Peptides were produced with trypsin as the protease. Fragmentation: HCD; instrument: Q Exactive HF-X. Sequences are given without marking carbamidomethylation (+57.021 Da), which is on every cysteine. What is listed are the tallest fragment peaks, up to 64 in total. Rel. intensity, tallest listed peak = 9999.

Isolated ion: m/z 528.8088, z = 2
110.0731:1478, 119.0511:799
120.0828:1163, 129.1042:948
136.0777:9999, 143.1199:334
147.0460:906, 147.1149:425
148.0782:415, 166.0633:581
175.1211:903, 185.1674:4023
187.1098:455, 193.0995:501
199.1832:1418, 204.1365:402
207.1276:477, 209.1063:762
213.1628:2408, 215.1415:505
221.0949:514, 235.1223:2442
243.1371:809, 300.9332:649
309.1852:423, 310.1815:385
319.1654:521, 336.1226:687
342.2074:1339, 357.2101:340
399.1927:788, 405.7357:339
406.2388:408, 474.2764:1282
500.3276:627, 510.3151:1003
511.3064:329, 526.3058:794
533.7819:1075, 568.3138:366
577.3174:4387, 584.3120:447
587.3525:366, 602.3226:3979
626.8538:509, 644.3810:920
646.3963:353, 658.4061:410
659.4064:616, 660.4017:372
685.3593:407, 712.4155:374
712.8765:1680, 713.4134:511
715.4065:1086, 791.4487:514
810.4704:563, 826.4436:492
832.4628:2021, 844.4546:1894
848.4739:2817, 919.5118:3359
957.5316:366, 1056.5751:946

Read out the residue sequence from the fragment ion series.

Neutral precursor mass: 1055.603 Da, from m/z 528.8088 at charge 2+.

y series, read from the C-terminus, starting from water plus a proton (19.018):
y1 147.1149: +128.0971 = K
y2 204.1365: +57.0216 = G
y3 319.1654: +115.0289 = D
y 602.3226: +283.1572 = an open gap
y 715.4065: +113.0839 = L/I
y 844.4546: +129.0481 = E
y 957.5316: +113.0770 = L/I
Going from the last y ion to the whole peptide (MH+): 99.08 = V

b series, read from the N-terminus, starting from a proton (1.007):
b2 213.1628: +212.1555 = tentatively L/I + V, order unknown
b3 342.2074: +129.0446 = E

Reading, N- to C-terminus: VLEL[283.1572]DGK (unresolved stretches are given as masses). L stands for leucine or isoleucine, which have the same mass.

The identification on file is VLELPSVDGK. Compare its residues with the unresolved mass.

The gap of 283.1572 is PSV, calculated 283.153.
Its calculated mass is 1055.586 Da, and the precursor gives 1055.603.

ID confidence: almost certain
Labelled peaks:
147.1149 y1
204.1365 y2
319.1654 y3
602.3226 y6
715.4065 y7
844.4546 y8
957.5316 y9
213.1628 b2
342.2074 b3
129.1042 y1-H2O
187.1098 y2-NH3
584.3120 y6-H2O
826.4436 y8-H2O
185.1674 a2
399.1927 int PSVD